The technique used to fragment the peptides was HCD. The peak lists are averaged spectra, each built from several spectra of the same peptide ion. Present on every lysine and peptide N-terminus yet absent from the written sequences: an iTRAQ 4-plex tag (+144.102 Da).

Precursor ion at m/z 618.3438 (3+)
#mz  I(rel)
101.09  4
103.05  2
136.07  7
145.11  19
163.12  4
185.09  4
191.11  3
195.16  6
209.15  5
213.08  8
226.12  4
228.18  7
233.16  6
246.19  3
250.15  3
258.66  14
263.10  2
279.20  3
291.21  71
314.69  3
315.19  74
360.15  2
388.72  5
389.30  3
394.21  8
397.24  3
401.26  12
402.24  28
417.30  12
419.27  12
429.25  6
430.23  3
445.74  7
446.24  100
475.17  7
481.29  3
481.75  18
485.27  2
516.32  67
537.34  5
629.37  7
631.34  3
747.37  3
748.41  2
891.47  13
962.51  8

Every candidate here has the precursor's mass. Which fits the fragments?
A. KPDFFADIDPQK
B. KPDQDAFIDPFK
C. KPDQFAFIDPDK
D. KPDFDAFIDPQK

Result: D, KPDFDAFIDPQK.

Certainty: almost certain
Peak assignments: whole tag at 145.11; internal PD-CO at 185.09; b1++ at 209.15; internal PD at 213.08; internal PQ at 226.12; y3-NH3++ at 250.15; y3++ at 258.66; internal DF at 263.10; y1+ at 291.21; b3++ at 315.19; internal PDF at 360.15; b4++ at 388.72; a1+ at 389.30; y2-H2O+ at 401.26; y2-NH3+ at 402.24; b1+ at 417.30; y2+ at 419.27; b5++ at 446.24; internal PDFD at 475.17; b6++ at 481.75; y3+ at 516.32; b3+ at 629.37; y4+ at 631.34; b5+ at 891.47; b6+ at 962.51